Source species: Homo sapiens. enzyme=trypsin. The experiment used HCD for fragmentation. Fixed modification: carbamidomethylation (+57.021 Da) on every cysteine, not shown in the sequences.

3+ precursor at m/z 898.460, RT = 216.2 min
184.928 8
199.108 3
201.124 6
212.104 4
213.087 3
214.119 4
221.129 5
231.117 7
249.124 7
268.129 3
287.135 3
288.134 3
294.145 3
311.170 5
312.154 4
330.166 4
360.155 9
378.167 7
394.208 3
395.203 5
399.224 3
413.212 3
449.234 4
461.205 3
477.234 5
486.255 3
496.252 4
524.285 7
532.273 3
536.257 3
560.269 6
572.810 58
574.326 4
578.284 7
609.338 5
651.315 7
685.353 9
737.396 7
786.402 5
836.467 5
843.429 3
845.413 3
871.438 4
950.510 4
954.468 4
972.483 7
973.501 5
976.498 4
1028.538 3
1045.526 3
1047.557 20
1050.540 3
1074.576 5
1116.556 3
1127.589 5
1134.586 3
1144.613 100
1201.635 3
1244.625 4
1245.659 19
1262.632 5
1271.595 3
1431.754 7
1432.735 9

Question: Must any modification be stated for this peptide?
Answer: Affirmative: deamidation on Q3.

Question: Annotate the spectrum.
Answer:
395.203	y3 +GYR
496.252	y4 +T
609.338	y5 +L
737.396	y6 +Q
836.467	y7 +V
950.510	y8 +N
1047.557	y9 +P
524.285	y9++
1144.613	y10 +P
572.810	y10++
1245.659	y11 +T
1431.754	y12 +W
249.124	b2 +FT
378.167	b3 +Q[Deamidated]
477.234	b4 +V
578.284	b5 +T
976.498	b9
1262.632	b12 +SAQ
1127.589	y10-NH3
231.117	b2-H2O
360.155	b3-H2O
560.269	b5-H2O
845.413	b8-H2O
1045.526	b10-H2O
1116.556	b11-H2O
1244.625	b12-H2O
221.129	a2
199.108	int. TP
201.124	int. VT
212.104	int. PN
214.119	int. NV
287.135	int. SAQ
288.134	int. WT
311.170	int. PNV
312.154	int. TQ[Deamidated]V-H2O
330.166	int. TQ[Deamidated]V
399.224	int. VTPT
486.255	int. PTSLS

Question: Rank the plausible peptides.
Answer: FTQ[Deamidated]VTPTSLSAQWTPPNVQLTGYR - 99%

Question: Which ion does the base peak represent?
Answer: m/z 1144.613, ion y10, the last 10 residues (PPNVQLTGYR), charge 1+.

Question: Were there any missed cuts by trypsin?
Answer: The peptide contains none.